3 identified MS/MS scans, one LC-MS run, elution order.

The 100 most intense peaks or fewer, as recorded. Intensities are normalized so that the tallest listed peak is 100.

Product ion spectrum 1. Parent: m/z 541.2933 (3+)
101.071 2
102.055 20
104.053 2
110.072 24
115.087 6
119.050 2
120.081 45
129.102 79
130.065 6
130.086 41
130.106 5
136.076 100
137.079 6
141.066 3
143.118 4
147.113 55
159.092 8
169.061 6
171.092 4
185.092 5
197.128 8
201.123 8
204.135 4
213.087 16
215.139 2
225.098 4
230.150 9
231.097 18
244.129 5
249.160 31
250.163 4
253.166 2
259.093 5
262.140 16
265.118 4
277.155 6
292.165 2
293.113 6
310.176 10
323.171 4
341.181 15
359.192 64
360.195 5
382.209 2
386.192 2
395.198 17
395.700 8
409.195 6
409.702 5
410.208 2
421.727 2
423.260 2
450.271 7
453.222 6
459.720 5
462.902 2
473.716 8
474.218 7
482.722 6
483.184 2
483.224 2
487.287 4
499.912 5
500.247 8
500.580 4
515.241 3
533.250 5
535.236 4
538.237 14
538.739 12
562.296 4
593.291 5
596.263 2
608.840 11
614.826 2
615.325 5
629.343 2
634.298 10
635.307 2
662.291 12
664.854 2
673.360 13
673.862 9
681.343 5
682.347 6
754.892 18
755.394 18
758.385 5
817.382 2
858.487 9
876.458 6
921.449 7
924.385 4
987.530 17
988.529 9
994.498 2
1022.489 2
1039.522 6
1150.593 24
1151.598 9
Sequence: IYELRVMETKPDK [99%]
PTMs: none; Molecular formula: C72H120N18O22S; Precursor mass error: +2.2 ppm; Explained intensity: 51%; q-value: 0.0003; Protein: Ubiquitin recognition factor in ER-associated degradation protein 1 (Ufd1, P70362)
Marked peaks:
| m/z | ion |
|---|---|
| 147.113 | y(1) |
| 262.140 | y(2) |
| 359.192 | y(3) |
| 487.287 | y(4) |
| 608.840 | y(10)^2+ |
| 673.360 | y(11)^2+ |
| 754.892 | y(12)^2+ |
| 277.155 | b(2) |
| 129.102 | y(1)-18 |
| 130.086 | y(1)-17 |
| 244.129 | y(2)-18 |
| 341.181 | y(3)-18 |
| 171.092 | y(3)-18^2+ |
| 664.854 | y(11)-17^2+ |
| 249.160 | a(2) |
| 562.296 | int(YELR) |
| 102.055 | imm E |
| 104.053 | imm M |
| 136.076 | imm Y |
| 130.106 | y(1)-18 13C |
| 137.079 | imm Y 13C |
| 250.163 | a(2) 13C |
| 360.195 | y(3) 13C |
| 673.862 | y(11)^2+ 13C |
| 755.394 | y(12)^2+ 13C |

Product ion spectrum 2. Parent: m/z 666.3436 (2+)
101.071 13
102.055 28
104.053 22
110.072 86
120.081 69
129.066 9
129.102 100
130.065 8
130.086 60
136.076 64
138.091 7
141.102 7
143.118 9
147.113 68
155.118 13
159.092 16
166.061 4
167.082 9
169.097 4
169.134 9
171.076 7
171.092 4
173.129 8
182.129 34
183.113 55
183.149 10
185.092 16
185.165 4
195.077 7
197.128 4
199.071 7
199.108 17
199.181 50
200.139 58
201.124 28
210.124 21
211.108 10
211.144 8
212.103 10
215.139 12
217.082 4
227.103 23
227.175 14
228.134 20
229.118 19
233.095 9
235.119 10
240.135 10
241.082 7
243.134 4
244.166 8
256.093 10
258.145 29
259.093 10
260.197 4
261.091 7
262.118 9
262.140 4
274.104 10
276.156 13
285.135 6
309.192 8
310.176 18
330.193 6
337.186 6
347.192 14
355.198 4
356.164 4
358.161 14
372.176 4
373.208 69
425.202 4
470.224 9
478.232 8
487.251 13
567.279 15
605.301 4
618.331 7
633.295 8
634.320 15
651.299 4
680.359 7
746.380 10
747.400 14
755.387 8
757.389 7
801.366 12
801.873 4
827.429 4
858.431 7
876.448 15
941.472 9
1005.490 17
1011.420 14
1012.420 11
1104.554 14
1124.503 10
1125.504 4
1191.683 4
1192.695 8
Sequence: QVVEEIFNPEK [99%]
PTMs: none; Molecular formula: C60H94N14O20; Precursor mass error: -3.2 ppm; Explained intensity: 46%; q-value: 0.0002; Protein: Sec1 family domain-containing protein 2 (Scfd2, Q8BTY8)
Marked peaks:
| m/z | ion |
|---|---|
| 147.113 | y(1) |
| 276.156 | y(2) |
| 373.208 | y(3) |
| 487.251 | y(4) |
| 634.320 | y(5) |
| 747.400 | y(6) |
| 876.448 | y(7) |
| 1005.490 | y(8) |
| 1104.554 | y(9) |
| 228.134 | b(2) |
| 129.102 | y(1)-18 |
| 130.086 | y(1)-17 |
| 258.145 | y(2)-18 |
| 355.198 | y(3)-18 |
| 470.224 | y(4)-17 |
| 858.431 | y(7)-18 |
| 210.124 | b(2)-18 |
| 211.108 | b(2)-17 |
| 309.192 | b(3)-18 |
| 310.176 | b(3)-17 |
| 567.279 | b(5)-18 |
| 680.359 | b(6)-18 |
| 827.429 | b(7)-18 |
| 941.472 | b(8)-18 |
| 101.071 | a(1) |
| 200.139 | a(2) |
| 358.161 | int(VEE) |
| 372.176 | int(EEI) |
| 102.055 | imm E |
| 120.081 | imm F |

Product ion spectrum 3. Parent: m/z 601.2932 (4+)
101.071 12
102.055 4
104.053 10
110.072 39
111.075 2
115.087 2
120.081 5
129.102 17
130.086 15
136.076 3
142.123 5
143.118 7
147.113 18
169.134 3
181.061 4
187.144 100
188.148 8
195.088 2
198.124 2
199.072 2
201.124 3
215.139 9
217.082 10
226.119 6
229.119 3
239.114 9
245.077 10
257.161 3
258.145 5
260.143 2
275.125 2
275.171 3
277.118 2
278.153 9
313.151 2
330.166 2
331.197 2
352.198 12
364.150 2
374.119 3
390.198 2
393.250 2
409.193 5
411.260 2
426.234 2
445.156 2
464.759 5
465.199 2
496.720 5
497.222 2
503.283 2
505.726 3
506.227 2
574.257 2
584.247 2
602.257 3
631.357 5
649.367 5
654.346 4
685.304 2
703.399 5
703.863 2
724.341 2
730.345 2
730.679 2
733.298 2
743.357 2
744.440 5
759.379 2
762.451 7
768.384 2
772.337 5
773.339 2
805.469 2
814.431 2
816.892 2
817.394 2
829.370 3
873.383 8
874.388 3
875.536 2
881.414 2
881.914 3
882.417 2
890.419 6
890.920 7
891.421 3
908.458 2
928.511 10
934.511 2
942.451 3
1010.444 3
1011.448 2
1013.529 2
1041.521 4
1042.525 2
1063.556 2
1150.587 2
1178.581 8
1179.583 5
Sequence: TLDEEALDRIVHHTSFEMMK [99%]
PTMs: none; Molecular formula: C103H164N28O34S2; Precursor mass error: +1.3 ppm; Explained intensity: 59%; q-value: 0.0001; Protein: Sulfotransferase 1B1 (Sult1b1, Q9QWG7)
Marked peaks:
| m/z | ion |
|---|---|
| 147.113 | y(1) |
| 278.153 | y(2) |
| 409.193 | y(3) |
| 685.304 | y(5) |
| 772.337 | y(6) |
| 873.383 | y(7) |
| 1010.444 | y(8) |
| 505.726 | y(8)^2+ |
| 574.257 | y(9)^2+ |
| 215.139 | b(2) |
| 330.166 | b(3) |
| 129.102 | y(1)-18 |
| 130.086 | y(1)-17 |
| 260.143 | y(2)-18 |
| 496.720 | y(8)-18^2+ |
| 187.144 | a(2) |
| 201.124 | int(LD-28) |
| 217.082 | int(DE-28) |
| 229.119 | int(LD) |
| 245.077 | int(DE) |
| 275.125 | int(HH) |
| 277.118 | int(FE) |
| 364.150 | int(SFE) |
| 374.119 | int(DEE) |
| 445.156 | int(DEEA) |
| 465.199 | int(TSFE) |
| 102.055 | imm E |
| 104.053 | imm M |
| 110.072 | imm H |
| 120.081 | imm F |
| 111.075 | imm H 13C |
| 188.148 | a(2) 13C |
| 497.222 | y(8)-18^2+ 13C |
| 506.227 | y(8)^2+ 13C |
| 773.339 | y(6) 13C |
| 874.388 | y(7) 13C |
| 1011.448 | y(8) 13C |
Probably co-isolated: THLPLSLLPQSLLDQK [z=3] - b(2) 239.114, y(2) 275.171, b(3) 352.198, y(3) 390.198, y(4) 503.283, b(6) 649.367, y(6) 703.399, b(7) 762.451, b(8) 875.536, y(8) 928.511

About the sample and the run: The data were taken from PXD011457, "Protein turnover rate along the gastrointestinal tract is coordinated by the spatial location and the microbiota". The sample was obtained from Mus musculus. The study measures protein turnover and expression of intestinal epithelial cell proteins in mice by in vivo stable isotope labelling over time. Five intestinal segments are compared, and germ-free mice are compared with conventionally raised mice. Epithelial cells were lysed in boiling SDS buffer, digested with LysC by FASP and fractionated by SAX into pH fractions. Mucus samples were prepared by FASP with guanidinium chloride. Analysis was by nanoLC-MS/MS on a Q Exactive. The sample: fraction: SAX fraction pH 3. Method used for fragmentation: HCD.